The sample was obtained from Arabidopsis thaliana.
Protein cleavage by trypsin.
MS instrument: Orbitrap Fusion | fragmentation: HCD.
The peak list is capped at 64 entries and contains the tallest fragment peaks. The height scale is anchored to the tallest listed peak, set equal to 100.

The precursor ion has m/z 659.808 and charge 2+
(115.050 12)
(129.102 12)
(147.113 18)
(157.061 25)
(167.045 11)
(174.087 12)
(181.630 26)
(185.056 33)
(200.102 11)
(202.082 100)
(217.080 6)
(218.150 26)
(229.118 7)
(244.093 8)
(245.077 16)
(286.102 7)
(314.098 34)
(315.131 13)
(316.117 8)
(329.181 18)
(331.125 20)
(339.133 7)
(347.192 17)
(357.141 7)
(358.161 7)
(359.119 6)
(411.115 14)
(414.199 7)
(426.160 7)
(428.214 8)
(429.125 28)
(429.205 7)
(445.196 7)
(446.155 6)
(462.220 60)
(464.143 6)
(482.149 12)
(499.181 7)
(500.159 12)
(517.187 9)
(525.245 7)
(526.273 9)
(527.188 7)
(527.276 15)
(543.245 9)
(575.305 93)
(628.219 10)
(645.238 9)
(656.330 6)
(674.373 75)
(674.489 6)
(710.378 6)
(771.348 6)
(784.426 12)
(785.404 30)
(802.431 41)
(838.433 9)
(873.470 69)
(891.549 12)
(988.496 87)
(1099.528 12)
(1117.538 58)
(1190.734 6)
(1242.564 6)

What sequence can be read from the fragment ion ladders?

The precursor m/z of 659.808 at charge 2+ translates to a neutral mass of 1317.601 Da.

Start at 19.018 (water plus a proton) and follow the y series from the C-terminus:
y1 147.113: +128.095 = K
y2 218.150: +71.037 = A
y3 347.192: +129.042 = E
y4 462.220: +115.028 = D
y5 575.305: +113.085 = L/I
y6 674.373: +99.068 = V
y7 802.431: +128.058 = Q
y8 873.470: +71.039 = A
y9 988.496: +115.026 = D
y10 1117.538: +129.042 = E
How far from the last y ion to MH+? 201.07 = tentatively N + S, order unknown

b series, read from the N-terminus, beginning at a proton (1.007):
b2 202.082: +201.075 = tentatively N + S, order unknown
b3 331.125: +129.043 = E
b4 446.155: +115.030 = D
b5 517.187: +71.032 = A

Partial sequence: [gap 201.075]EDAQVLDEAK. I and L are not distinguished.

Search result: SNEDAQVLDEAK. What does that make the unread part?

- SN: calculated 201.075, observed 201.075
Whole peptide: calculated 1317.605 Da, measured 1317.601.

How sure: 0.99
Annotation: y1-H2O = 129.102, y1 = 147.113, a2 = 174.087, b2-NH3 = 185.056, int(AQ) = 200.102, b2 = 202.082, y2 = 218.150, int(LD) = 229.118, int(NE) = 244.093, int(ED) = 245.077, b3-NH3 = 314.098, int(DAQ) = 315.131, y3-H2O = 329.181, b3 = 331.125, y3 = 347.192, int(LDE) = 358.161, int(NED) = 359.119, int(DAQV) = 414.199, b4-NH3 = 429.125, y4-NH3 = 445.196, b4 = 446.155, y4 = 462.220, b5-H2O = 499.181, b5-NH3 = 500.159, b5 = 517.187, y5 = 575.305, b6-NH3 = 628.219, y6 = 674.373, y7-H2O = 784.426, y7-NH3 = 785.404, y7 = 802.431, y8 = 873.470, y9 = 988.496, y10-H2O = 1099.528, y10 = 1117.538